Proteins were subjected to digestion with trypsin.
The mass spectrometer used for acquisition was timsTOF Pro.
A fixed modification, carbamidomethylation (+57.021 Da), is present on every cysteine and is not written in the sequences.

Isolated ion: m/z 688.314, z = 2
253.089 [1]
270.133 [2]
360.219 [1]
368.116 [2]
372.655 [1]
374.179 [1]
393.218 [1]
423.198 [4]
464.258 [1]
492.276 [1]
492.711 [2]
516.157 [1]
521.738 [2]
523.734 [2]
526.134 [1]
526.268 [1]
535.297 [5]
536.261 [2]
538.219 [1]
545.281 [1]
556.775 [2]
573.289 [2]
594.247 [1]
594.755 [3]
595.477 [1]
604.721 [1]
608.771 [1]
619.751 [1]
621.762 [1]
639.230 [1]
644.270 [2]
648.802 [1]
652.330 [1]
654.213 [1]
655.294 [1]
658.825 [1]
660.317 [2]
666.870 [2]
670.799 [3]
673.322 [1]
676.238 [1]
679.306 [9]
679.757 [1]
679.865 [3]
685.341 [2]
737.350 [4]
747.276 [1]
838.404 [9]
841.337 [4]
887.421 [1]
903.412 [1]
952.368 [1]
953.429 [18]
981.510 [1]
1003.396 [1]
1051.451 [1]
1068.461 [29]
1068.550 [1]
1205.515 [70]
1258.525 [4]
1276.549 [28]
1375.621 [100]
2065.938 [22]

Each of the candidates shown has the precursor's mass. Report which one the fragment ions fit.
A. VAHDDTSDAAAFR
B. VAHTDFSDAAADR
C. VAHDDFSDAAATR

Final answer: A, VAHDDTSDAAAFR.

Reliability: high
Ion assignments: {"1375.62": "precursor", "1205.52": "y11", "1068.46": "y10", "1276.55": "y12", "953.43": "y9", "679.31": "precursor-H2O²⁺", "838.40": "y8", "535.30": "y5", "423.20": "b4", "1258.53": "y12-H2O", "737.35": "y7", "841.34": "b8", "594.76": "y11-NH3²⁺", "368.12": "internal-HDD", "1051.45": "y10-NH3", "538.22": "b5", "594.25": "y11-H2O²⁺", "393.22": "y3", "464.26": "y4"}